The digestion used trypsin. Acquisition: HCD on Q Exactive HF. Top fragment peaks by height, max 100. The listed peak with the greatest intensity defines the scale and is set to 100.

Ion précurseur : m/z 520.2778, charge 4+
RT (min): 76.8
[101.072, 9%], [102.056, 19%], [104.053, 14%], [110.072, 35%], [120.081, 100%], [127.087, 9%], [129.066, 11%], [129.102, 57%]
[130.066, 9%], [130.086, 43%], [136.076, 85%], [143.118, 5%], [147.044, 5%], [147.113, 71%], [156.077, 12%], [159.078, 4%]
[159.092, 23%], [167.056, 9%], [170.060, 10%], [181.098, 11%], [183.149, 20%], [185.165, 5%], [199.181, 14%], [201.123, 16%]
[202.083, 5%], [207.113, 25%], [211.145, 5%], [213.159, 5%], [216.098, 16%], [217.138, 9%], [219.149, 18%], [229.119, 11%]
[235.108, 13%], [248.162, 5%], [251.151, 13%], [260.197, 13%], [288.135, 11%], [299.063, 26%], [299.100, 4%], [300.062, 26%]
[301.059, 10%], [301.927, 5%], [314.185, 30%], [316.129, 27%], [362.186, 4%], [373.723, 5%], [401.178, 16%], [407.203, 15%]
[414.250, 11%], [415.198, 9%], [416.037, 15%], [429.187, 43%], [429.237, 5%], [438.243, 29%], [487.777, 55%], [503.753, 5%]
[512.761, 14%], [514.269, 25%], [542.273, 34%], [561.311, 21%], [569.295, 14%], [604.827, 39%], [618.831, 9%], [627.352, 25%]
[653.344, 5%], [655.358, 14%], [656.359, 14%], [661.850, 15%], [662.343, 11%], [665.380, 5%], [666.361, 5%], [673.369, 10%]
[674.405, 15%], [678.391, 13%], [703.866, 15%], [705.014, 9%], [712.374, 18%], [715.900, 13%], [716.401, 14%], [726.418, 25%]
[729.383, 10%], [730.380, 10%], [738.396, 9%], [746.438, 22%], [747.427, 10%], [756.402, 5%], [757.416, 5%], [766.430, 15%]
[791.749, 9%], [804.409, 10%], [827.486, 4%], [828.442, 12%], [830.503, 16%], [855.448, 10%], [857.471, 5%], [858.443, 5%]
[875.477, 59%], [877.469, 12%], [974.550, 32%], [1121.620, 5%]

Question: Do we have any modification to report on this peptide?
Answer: No modifications to list.

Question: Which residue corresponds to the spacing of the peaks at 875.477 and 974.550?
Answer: Measured gap 99.073 versus residue mass 99.068: a match to valine (V).

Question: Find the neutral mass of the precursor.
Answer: From (m/z − 1.00728) × 4 we get 2077.082 Da.

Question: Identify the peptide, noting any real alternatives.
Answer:
1. YQHLITNSFVECNRLLK (near certain)

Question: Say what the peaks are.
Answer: imm(Q) 101.072, imm(E) 102.056, imm(H) 110.072, imm(F) 120.081, y1-H2O 129.102, y1-NH3 130.086, imm(Y) 136.076, y1 147.113, internal-VE-CO 201.123, internal-NS 202.083, internal-SF-CO 207.113, internal-TN 216.098, internal-VE 229.119, internal-SF 235.108, internal-HL 251.151, y2 260.197, y6²⁺ 373.723, b3 429.187, y7-H2O²⁺ 429.237, y7²⁺ 438.243, y8²⁺ 487.777, b4 542.273, y9²⁺ 561.311, y10²⁺ 604.827, b5 655.358, y11²⁺ 661.850, y12-NH3²⁺ 703.866, y12²⁺ 712.374, b6-H2O 738.396, y6 746.438, b6 756.402, y7-H2O 857.471, y7 875.477, y8 974.550, y9 1121.620

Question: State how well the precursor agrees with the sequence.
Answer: The calculated m/z equals 520.2767; accordingly, the error equals +2.0 ppm.

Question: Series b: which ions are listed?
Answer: b3, b4, b5 and b6.

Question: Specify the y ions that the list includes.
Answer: y1, y2, y6, y7, y8, y9, y10, y11 and y12.